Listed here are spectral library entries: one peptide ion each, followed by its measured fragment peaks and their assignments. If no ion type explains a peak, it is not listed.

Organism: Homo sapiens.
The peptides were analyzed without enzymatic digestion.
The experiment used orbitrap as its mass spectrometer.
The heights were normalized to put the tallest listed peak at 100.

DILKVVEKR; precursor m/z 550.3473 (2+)
84.046 15 Imm-E-H2O
84.082 31 Imm-K-NH3
86.097 91 Imm-L/I
102.056 11 Imm-E
112.087 8 Imm-R-NH3
175.120 63 y1
201.124 72 a2
229.118 54 b2
242.188 23 internal LK
303.214 36 y2
342.202 11 b3
379.749 24 y6^2+
432.254 9 y3
492.832 14 y8^2+
531.327 40 y4
541.832 8 precursor-NH3^2+
569.366 7 b5
630.396 99 y5
758.489 72 y6
871.574 100 y7
Estimated confidence: high

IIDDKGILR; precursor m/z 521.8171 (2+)
84.081 3 Imm-K-NH3
86.097 76 Imm-L/I
175.120 9 y1
199.181 42 a2
201.124 2 internal ID-CO
227.175 8 b2
229.119 2 internal ID
244.130 1 internal DK
288.202 2 y2
293.704 1 y5^2+
342.203 2 b3
344.145 1 internal IDD
401.290 1 y3
458.309 17 y4
569.376 3 y5-NH3
586.404 24 y5
701.430 29 y6
799.438 4 y7-NH3
816.458 100 y7
929.541 56 y8
1042.628 34 precursor
Estimated confidence: high

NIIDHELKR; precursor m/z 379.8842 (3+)
84.082 13 Imm-K-NH3
86.097 96 Imm-L/I
88.040 22 Imm-D
102.056 6 Imm-E
110.072 20 Imm-H
112.087 4 Imm-R-NH3
175.120 30 y1
200.140 54 a2
227.177 8 internal II
228.134 7 b2
253.093 11 internal DH
267.109 3 internal HE
303.214 5 y2
366.177 4 internal IDH
416.301 17 y3
495.222 3 internal IDHE
512.300 9 y8^2+
545.342 32 y4
682.403 100 y5
779.423 26 y6-H2O
797.423 75 y6
892.497 26 y7-H2O
910.511 74 y7
Estimated confidence: high

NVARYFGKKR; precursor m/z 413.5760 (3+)
87.054 5 a1
120.081 5 Imm-F
136.075 3 Imm-Y
175.119 9 y1
186.124 24 a2
214.118 3 b2
303.214 4 y2
488.329 6 y4
635.401 1 y5
798.457 1 y6
954.562 2 y7
1008.573 13 y8-NH3
1025.601 100 y8
1124.673 34 y9
Estimated confidence: high